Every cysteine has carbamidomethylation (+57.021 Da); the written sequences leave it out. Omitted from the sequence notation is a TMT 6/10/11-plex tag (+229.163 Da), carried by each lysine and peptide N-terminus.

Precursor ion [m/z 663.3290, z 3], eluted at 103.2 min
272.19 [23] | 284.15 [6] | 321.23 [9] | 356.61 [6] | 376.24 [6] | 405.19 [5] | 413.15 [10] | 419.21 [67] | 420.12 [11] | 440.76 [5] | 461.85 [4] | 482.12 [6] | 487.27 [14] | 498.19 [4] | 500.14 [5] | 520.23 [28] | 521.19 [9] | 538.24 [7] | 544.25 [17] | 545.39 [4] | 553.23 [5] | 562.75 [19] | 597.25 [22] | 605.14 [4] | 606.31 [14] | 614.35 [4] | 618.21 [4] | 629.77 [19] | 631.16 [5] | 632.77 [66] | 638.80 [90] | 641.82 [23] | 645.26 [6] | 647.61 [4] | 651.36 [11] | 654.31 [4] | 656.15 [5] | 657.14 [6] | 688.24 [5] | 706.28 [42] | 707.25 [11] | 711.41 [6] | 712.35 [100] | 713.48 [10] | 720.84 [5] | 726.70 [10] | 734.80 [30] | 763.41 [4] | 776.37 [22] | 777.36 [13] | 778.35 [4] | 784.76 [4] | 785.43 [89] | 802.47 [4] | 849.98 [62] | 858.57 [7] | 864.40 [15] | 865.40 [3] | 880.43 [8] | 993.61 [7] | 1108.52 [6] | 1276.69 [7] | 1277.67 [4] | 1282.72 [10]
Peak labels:
mz,ion
272.19,y2 +PR
419.21,y3 +F
520.23,y4 +T
706.28,y5 +W
777.36,y6 +A
864.40,y7 +S
1108.52,y9 +DE
1276.69,y11 +PA
638.80,y11++
487.27,b3 +DAA
544.25,b4 +G
321.23,b5++ +P
712.35,b6 +A
880.43,b8 +PA
440.76,b8++
498.19,b9++ +D
562.75,b10++ +E
606.31,b11++ +S
1282.72,b12 +A
641.82,b12++
734.80,b13++ +W
785.43,b14++ +T
688.24,y5-H2O
629.77,y11-H2O++
597.25,b11-H2O++
632.77,b12-H2O++
776.37,b14-H2O++
849.98,b15-H2O++
420.12,y3 iso1
521.19,y4 iso1
545.39,b4 iso1
707.25,y5 iso1
713.48,b6 iso1
778.35,y6 iso1
865.40,y7 iso1
1277.67,y11 iso1
First choice: DAAGPAPADESAWTFPR (prob. 99%)
Elemental formula: C86[13C]4H131N22[15N]O28; Calculated mass: 1986.9638 Da; Precursor error: +0.7 ppm; Intensity explained: 85%; Backbone bonds with an ion: 12 of 16; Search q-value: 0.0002; Protein: Kinesin-associated protein 3 (PAPYR_283, A0ABQ8UZ41); Position in protein: 512-528; Protein's organism: Paratrimastix pyriformis; Measured neutral mass: 1986.965 Da

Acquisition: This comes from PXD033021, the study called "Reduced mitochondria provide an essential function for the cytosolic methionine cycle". The material is from Paratrimastix pyriformis. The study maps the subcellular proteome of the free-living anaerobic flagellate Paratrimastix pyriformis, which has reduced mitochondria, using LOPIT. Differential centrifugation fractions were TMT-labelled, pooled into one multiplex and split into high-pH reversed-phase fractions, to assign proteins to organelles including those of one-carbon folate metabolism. Sample details: material: cells; tmt channels: differential centrifugation subcellular fractions (LOPIT). The digestion used trypsin. Note that the data were acquired on Orbitrap Fusion with CID fragmentation. The fragment scans are low resolution (about ±0.5 m/z).